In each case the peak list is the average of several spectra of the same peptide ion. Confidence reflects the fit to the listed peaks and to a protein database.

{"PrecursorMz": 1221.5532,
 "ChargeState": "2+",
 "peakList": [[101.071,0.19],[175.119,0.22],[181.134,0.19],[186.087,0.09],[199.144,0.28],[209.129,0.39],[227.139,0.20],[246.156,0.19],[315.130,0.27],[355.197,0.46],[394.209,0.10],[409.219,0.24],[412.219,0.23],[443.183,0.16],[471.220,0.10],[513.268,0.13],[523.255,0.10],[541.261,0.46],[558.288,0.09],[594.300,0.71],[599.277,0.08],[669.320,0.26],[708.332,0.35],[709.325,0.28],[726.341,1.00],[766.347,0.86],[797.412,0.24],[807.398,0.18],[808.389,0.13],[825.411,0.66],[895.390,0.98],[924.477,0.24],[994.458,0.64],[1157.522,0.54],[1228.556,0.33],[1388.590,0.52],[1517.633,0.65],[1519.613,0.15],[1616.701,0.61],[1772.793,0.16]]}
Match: (+43.01)-ALQGEQGVVEC(+57.02)AYVEGDGQYAR (confidence 0.98)
Mods: carbamylation on the N-terminus and carbamidomethylation on C11; Chemical formula: C102H156N30O38S; Intensity explained: 59%; Backbone bonds with an ion: 14 of 21; Protein's organism: Escherichia coli; Stretches of unproven order: A1-Q6, G7-V8, G18-Q19
Interpreted peaks:
  101.071 imm. Q
  175.119 y1
  186.087 internal QG
  199.144 internal VV
  246.156 y2
  315.130 internal QGE
  409.219 y3
  443.183 internal QGEQ
  594.300 y5
  709.325 y6
  766.347 y7
  808.389 b8-H2O
  895.390 y8
  994.458 y9
  1157.522 y10
  1228.556 y11
  1388.590 y12
  1517.633 y13
  1616.701 y14
  1772.793 y16

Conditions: The sample analysed here came from Escherichia coli. Fragmentation type: HCD.